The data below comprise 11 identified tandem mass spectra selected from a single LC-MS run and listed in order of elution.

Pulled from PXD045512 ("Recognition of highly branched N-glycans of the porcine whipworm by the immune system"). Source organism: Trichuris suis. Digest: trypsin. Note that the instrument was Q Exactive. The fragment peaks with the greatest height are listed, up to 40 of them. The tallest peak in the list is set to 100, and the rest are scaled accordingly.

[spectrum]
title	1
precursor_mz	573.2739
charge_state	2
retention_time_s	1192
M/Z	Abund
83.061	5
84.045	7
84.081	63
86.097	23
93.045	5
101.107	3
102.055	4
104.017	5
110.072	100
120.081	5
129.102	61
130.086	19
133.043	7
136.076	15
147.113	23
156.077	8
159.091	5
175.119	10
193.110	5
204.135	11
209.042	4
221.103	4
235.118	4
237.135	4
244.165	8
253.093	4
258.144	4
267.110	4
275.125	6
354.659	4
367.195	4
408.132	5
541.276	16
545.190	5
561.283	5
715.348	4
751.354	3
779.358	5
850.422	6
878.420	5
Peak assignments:
ion	m/z
y1+	147.113
y2+	204.135
y3+	367.195
b4+	561.283
b5++	354.659
b6+	779.358
y1-H2O+	129.102
y1-NH3+	130.086
b6-CH4SO+	715.348
b7-CH4SO+	878.420
a6+	751.354
precursor-CH4SO++	541.276
imm. E-H2O	84.045
imm. K-NH3	84.081
imm. K	101.107
imm. E	102.055
imm. F	120.081
imm. Y	136.076
Match: RFEQM(ox)AYGK
Confidence: 99%
Monoisotopic mass: 1144.5335 Da
Precursor mass error: -0.2 ppm
Backbone bonds with an ion: 5 of 8
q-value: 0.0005

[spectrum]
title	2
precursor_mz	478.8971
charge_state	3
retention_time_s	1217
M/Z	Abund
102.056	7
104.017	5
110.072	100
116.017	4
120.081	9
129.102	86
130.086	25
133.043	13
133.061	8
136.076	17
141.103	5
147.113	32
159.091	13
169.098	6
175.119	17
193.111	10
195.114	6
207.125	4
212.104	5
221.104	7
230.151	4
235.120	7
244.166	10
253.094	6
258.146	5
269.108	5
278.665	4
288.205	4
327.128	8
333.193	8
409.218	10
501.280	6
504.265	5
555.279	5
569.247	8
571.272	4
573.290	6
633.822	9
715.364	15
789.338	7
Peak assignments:
ion	m/z
y1+	147.113
y4+	504.265
y6+	715.364
b2+	230.151
b5+	573.290
y1-H2O+	129.102
y1-NH3+	130.086
y2-H2O+	258.146
b5-H2O+	555.279
b10-H2O++	571.272
imm. E	102.056
Match: TKVDEM(ox)PNDIEK
Confidence: 90%
Monoisotopic mass: 1433.6708 Da
Precursor mass error: -0.9 ppm
Backbone bonds with an ion: 5 of 11
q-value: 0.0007

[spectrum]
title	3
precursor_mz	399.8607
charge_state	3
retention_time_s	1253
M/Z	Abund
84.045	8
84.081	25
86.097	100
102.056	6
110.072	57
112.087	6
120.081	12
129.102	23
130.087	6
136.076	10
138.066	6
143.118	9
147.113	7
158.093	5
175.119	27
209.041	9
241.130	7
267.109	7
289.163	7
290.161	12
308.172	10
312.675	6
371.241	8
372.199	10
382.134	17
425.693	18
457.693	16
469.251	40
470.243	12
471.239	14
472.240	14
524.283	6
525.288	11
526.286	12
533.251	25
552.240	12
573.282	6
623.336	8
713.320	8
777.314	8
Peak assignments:
ion	m/z
y1+	175.119
y2+	289.163
y4+	533.251
y6+	777.314
y7++	457.693
y1-NH3+	158.093
y3-CH4SO+	372.199
y4-CH4SO+	469.251
y6-CH4SO+	713.320
y7-CH4SO++	425.693
a2+	143.118
int. HE	267.109
int. GIH	308.172
int. HED	382.134
imm. E-H2O	84.045
imm. L/I	86.097
imm. E	102.056
imm. H	110.072
imm. R-NH3	112.087
Match: LGIHEDPM(ox)NR
Confidence: 99%
Monoisotopic mass: 1196.5608 Da
Precursor mass error: -0.4 ppm
Backbone bonds with an ion: 5 of 9
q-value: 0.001

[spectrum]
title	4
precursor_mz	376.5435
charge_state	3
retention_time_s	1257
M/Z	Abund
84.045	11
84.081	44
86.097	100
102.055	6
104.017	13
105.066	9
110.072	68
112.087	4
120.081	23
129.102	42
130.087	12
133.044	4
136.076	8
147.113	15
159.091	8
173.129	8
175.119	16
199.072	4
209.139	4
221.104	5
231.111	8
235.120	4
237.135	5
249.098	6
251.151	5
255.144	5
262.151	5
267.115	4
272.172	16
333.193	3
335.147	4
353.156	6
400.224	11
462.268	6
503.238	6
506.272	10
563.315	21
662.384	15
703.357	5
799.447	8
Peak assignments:
ion	m/z
y1+	175.119
y2+	262.151
y4+	462.268
y5+	563.315
y6+	662.384
y7+	799.447
y7++	400.224
a2+	173.129
int. HV-CO	209.139
int. HV	237.135
int. SQH-H2O	335.147
int. SQH	353.156
imm. Q-NH3	84.045
imm. L/I	86.097
imm. H	110.072
imm. R-NH3	112.087
Match: LSQHVTSLSR
Confidence: 99%
Monoisotopic mass: 1126.6095 Da
Precursor mass error: -0.7 ppm
Backbone bonds with an ion: 6 of 9
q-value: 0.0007

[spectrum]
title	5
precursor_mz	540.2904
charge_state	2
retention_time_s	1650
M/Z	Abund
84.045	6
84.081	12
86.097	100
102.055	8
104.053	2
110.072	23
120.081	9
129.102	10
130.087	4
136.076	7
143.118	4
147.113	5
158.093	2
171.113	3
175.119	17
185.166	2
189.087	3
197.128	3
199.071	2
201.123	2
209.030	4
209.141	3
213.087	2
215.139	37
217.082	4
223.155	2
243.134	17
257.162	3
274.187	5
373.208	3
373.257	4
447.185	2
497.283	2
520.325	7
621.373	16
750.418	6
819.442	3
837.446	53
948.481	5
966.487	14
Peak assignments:
ion	m/z
y1+	175.119
y2+	274.187
y3+	373.257
y4+	520.325
y5+	621.373
y6+	750.418
y7+	837.446
y8+	966.487
b2+	243.134
y1-NH3+	158.093
y2-NH3+	257.162
y7-H2O+	819.442
y8-H2O+	948.481
a2+	215.139
int. ES-CO	189.087
int. ES-H2O	199.071
int. ES	217.082
imm. E-H2O	84.045
imm. L/I	86.097
imm. E	102.055
imm. F	120.081
Match: IESETFVVR
Confidence: 99%
Monoisotopic mass: 1078.5659 Da
Precursor mass error: +0.3 ppm
Backbone bonds with an ion: 8 of 8
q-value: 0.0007

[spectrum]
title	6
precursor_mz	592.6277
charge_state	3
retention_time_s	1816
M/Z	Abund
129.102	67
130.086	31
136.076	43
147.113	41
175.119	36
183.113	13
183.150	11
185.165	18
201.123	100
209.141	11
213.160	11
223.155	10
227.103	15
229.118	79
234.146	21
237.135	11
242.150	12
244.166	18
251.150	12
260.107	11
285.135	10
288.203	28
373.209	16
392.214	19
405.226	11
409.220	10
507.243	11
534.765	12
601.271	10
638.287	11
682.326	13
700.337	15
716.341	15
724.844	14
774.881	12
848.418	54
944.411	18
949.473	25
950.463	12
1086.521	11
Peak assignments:
ion	m/z
y1+	147.113
y2+	234.146
y4+	392.214
y5+	507.243
y6+	638.287
y8+	848.418
y9+	949.473
y10+	1086.521
y14++	724.844
b2+	229.118
y1-H2O+	129.102
y1-NH3+	130.086
y10-H2O++	534.765
y14-NH3++	716.341
a2+	201.123
int. FH	285.135
Match: VEVSGAFHTPLMDSASK
Confidence: 99%
Monoisotopic mass: 1774.8560 Da
Precursor mass error: +3.0 ppm
Backbone bonds with an ion: 10 of 16
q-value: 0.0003

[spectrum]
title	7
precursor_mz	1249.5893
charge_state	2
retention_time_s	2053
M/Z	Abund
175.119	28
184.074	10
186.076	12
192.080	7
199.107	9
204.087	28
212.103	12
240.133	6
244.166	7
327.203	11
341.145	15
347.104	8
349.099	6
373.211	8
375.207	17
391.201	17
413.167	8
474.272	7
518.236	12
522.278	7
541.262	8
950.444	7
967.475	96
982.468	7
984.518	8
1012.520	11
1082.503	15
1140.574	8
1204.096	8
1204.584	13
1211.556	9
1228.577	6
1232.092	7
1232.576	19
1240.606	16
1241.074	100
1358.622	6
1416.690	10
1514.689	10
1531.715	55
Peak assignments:
ion	m/z
y1+	175.119
y8+	967.475
y9+	1082.503
y10+	1211.556
y11+	1358.622
b8+	1012.520
b9+	1140.574
b11+	1416.690
b12+	1531.715
y8-NH3+	950.444
b12-NH3+	1514.689
a8+	984.518
precursor-NH3++	1241.074
Match: RFGQHC(cam)LIQFEDFANQNAFR
Confidence: 90%
Monoisotopic mass: 2497.1709 Da
Precursor mass error: -2.8 ppm
Backbone bonds with an ion: 6 of 19
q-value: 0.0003

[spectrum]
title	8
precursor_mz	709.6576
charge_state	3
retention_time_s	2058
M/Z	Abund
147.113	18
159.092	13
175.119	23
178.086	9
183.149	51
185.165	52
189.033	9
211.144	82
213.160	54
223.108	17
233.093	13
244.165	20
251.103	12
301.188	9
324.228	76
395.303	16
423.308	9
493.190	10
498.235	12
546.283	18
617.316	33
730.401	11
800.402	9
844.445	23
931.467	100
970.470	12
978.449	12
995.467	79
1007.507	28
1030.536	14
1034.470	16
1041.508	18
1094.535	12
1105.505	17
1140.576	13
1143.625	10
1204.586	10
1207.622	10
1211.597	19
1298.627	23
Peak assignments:
ion	m/z
y1+	175.119
y4+	546.283
y5+	617.316
y6+	730.401
y7+	844.445
y8+	1007.507
y10+	1211.597
y11+	1298.627
b2+	251.103
b2-H2O+	233.093
a2+	223.108
Match: YSESAAGYSGFYNIASHFR
Confidence: 99%
Monoisotopic mass: 2125.9494 Da
Precursor mass error: +0.8 ppm
Backbone bonds with an ion: 9 of 18
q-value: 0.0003

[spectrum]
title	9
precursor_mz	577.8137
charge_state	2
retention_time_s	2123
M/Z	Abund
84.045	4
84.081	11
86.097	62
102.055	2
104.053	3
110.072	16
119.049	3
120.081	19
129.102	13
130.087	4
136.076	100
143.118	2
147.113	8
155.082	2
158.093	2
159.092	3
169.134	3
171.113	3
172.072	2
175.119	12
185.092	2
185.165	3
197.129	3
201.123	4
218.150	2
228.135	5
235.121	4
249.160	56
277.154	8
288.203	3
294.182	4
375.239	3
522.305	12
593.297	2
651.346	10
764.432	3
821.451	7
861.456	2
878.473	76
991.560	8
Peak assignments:
ion	m/z
y1+	175.119
y2+	288.203
y3+	375.239
y4+	522.305
y5+	651.346
y6+	764.432
y7+	821.451
y8+	878.473
y9+	991.560
b2+	277.154
y1-NH3+	158.093
y8-NH3+	861.456
a2+	249.160
int. LG-CO	143.118
int. LG	171.113
int. SL	201.123
int. LGG	228.135
imm. E-H2O	84.045
imm. L/I	86.097
imm. E	102.055
imm. F	120.081
imm. Y	136.076
Match: YLGGLEFSLR
Confidence: 99%
Monoisotopic mass: 1153.6132 Da
Precursor mass error: -0.3 ppm
Backbone bonds with an ion: 9 of 9
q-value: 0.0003

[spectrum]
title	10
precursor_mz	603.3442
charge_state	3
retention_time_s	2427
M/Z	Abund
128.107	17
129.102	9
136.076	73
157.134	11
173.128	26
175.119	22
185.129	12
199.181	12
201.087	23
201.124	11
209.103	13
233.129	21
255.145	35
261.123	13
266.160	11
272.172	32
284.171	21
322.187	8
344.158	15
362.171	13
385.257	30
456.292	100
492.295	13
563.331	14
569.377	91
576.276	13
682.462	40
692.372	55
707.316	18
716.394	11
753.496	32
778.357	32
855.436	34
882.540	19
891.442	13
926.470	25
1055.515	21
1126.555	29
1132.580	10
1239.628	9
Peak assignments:
ion	m/z
y1+	175.119
y2+	272.172
y3+	385.257
y4+	456.292
y5+	569.377
y6+	682.462
y7+	753.496
y8+	882.540
b2+	209.103
b3+	322.187
b5+	492.295
b6+	563.331
b7+	692.372
b8+	855.436
b9+	926.470
b10+	1055.515
b11+	1126.555
b12+	1239.628
y2-NH3+	255.145
int. LA-CO	157.134
int. LA	185.129
int. AE	201.087
imm. Y	136.076
Match: AHLGLAEYAEALIAIPR
Confidence: 90%
Monoisotopic mass: 1806.9992 Da
Precursor mass error: +6.4 ppm
Backbone bonds with an ion: 14 of 16
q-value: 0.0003

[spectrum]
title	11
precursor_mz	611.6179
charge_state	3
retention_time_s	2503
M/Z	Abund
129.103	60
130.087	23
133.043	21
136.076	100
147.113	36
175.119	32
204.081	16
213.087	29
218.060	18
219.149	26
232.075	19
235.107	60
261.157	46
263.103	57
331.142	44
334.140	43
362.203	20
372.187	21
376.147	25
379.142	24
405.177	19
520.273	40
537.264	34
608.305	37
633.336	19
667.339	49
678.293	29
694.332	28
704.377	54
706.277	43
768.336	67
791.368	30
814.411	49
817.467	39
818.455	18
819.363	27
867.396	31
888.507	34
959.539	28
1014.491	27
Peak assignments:
ion	m/z
y1+	147.113
y2+	261.157
y4+	537.264
y5+	608.305
y6+	768.336
y7+	867.396
y8+	1014.491
b2+	218.060
b3+	331.142
b6+	706.277
b7+	819.363
y1-H2O+	129.103
y1-NH3+	130.087
y3-H2O+	372.187
y11-H2O++	694.332
a1+	133.043
a6+	678.293
int. C(cam)A-CO	204.081
int. PD	213.087
int. C(cam)A	232.075
int. C(cam)AF	379.142
imm. Y	136.076
Match: C(cam)GLPDYLFVC(cam)AFENK
Confidence: 99%
Monoisotopic mass: 1831.8273 Da
Precursor mass error: +2.5 ppm
Backbone bonds with an ion: 10 of 14
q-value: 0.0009